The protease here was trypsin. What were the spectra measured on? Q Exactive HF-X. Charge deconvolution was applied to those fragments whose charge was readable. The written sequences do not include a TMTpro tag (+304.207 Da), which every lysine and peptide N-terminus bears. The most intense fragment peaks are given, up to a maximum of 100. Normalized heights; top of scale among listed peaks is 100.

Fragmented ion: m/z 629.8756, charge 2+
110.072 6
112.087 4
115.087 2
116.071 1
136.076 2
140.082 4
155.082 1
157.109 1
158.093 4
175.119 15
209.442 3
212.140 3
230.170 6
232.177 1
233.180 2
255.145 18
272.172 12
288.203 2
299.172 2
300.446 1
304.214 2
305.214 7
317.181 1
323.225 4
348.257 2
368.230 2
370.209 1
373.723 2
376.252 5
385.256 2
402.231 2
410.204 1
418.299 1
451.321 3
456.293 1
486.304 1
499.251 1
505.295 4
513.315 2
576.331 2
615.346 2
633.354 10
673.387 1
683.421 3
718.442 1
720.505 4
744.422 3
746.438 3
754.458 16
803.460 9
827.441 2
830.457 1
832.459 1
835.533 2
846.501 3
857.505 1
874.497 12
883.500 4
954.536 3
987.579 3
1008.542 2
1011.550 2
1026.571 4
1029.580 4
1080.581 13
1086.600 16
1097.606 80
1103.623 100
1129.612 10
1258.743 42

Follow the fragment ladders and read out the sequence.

The precursor, m/z 629.8756 with charge state 2+, has neutral mass 1257.737 Da.

y series, reading in from the C-terminus, initial value water plus a proton (19.018):
y1 175.119: +156.101 = R
y2 272.172: +97.053 = P
y3 385.256: +113.084 = L/I
y4 456.293: +71.037 = A
y5 513.315: +57.022 = G
y7 683.421: +170.106 = a mass that would fit A + V, or G + L/I
y8 754.458: +71.037 = A
y9 883.500: +129.042 = E
Step from the last y ion to MH+: 375.24 = A with the terminal +304.21

Series: b; read from: N-terminus; start: a proton (1.007):
b1 376.252: +375.245 = A with the terminal +304.21
b2 505.295: +129.043 = E
b3 576.331: +71.036 = A
b4 633.354: +57.023 = G
b5 746.438: +113.084 = L/I
b6 803.460: +57.022 = G
b7 874.497: +71.037 = A
b8 987.579: +113.082 = L/I
MH+ - H2O - last b ion: 253.15 = a mass that would fit P + R

So the match is AEAGLGALPR, and its mass works out to 1257.737 Da. The ladders do not distinguish L from I.

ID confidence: high
Marked peaks: 112.087 (imm(R-NH3)), 157.109 (y1-H2O), 158.093 (y1-NH3), 175.119 (y1), 255.145 (y2-NH3), 272.172 (y2), 299.172 (int AGLG), 305.214 (whole tag), 348.257 (a1), 368.230 (y3-NH3), 376.252 (b1), 385.256 (y3), 456.293 (y4), 505.295 (b2), 513.315 (y5), 576.331 (b3), 615.346 (b4-H2O), 633.354 (b4), 683.421 (y7), 718.442 (a5), 746.438 (b5), 754.458 (y8), 803.460 (b6), 846.501 (a7), 874.497 (b7), 883.500 (y9), 987.579 (b8), 1258.743 (parent)